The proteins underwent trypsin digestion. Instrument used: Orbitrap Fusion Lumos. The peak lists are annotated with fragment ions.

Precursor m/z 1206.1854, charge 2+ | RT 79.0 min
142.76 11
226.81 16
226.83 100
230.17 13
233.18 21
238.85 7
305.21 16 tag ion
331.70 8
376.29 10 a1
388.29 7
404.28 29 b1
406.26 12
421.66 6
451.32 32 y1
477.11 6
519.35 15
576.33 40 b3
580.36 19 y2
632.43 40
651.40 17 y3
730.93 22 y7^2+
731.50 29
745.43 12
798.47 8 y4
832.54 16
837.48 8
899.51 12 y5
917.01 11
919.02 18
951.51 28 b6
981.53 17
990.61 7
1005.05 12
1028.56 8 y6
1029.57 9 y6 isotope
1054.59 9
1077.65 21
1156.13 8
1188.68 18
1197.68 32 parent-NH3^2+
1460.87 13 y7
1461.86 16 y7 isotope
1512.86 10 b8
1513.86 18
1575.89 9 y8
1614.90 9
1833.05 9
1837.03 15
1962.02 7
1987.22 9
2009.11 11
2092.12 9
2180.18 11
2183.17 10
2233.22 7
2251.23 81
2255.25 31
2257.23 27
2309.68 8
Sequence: (+304.21)-VGDLFDK(+304.21)ETFAEK(+304.21) - high, 99%
Molecular formula: C92[13C]21H178N18[15N]6O32
Bond coverage: 10 of 12
Observed mass: 2410.356 Da